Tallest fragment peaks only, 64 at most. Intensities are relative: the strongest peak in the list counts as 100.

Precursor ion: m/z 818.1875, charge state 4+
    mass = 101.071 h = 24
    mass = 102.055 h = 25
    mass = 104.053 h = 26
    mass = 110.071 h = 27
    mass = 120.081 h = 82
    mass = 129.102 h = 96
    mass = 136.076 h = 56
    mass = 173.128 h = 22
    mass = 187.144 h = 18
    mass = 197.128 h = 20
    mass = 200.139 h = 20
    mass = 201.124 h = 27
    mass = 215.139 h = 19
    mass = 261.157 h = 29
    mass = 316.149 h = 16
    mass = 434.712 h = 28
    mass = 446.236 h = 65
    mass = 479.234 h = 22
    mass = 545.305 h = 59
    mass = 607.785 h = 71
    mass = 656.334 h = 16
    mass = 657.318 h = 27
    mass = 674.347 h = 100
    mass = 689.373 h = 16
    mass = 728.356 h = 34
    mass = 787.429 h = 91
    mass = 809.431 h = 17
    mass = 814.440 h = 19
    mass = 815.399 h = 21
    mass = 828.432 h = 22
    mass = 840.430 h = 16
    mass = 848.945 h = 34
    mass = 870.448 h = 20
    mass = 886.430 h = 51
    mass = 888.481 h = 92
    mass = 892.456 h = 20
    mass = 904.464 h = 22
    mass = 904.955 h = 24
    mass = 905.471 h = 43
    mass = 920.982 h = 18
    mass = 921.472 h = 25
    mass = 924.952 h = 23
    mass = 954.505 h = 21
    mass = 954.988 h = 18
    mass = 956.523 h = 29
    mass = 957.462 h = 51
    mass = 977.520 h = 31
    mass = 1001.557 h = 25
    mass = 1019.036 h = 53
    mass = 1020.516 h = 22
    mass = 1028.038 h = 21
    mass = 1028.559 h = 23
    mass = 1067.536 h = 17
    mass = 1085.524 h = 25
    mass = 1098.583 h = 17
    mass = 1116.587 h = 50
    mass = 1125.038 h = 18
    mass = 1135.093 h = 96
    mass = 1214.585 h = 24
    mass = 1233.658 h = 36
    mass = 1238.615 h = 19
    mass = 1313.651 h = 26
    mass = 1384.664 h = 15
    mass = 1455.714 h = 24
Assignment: REAEELSAAQEVAAKISGLTVDLTLEVGQGGK, 99%
Modified residues: none
Monoisotopic mass: 3268.7151 Da
Mass error: +1.8 ppm
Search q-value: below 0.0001
Organism: Akkermansia muciniphila
Neutral mass: 3268.721 Da
Stretches of unproven order: R1-L6, K15-I16, G28-Q29, G30-K32
Matched peaks: 101.071 imm Q, 102.055 imm E, 129.102 y1-H2O, 173.128 int. LS-CO, 187.144 int. LT-CO, 197.128 int. LT-H2O, 200.139 int. AK, 201.124 int. LS, 215.139 int. LT, 261.157 y3, 316.149 int. TVD, 434.712 b8-H2O(2+), 446.236 y5, 479.234 b9(2+), 545.305 y6, 607.785 b11(2+), 656.334 y7-H2O, 657.318 b12(2+), 674.347 y7, 728.356 b6, 787.429 y8, 815.399 b7, 828.432 b24(3+), 840.430 b16-NH3(2+), 848.945 b16(2+), 886.430 b8, 888.481 y9, 892.456 b17(2+), 920.982 b18(2+), 957.462 b9, 977.520 b19(2+), 1001.557 y10, 1019.036 b20-H2O(2+), 1028.038 b20(2+), 1085.524 b10, 1098.583 y11-H2O, 1116.587 y11, 1135.093 b22(2+), 1214.585 b11, 1233.658 b24-NH3(2+), 1313.651 b12, 1384.664 b13, 1455.714 b14

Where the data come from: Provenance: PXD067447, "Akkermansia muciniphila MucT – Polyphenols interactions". The sample derives from Akkermansia muciniphila ATCC BAA-835. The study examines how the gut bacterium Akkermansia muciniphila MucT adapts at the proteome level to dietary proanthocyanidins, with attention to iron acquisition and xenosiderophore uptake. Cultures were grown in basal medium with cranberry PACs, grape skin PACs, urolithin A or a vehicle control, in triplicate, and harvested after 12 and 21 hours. Sample details: strain: MucT (ATCC BAA-835); material: cells; medium: basal medium; treatment: vehicle control; time: 21 h. The digesting enzyme was trypsin. Spectra were recorded on Orbitrap Exploris 480 using HCD fragmentation.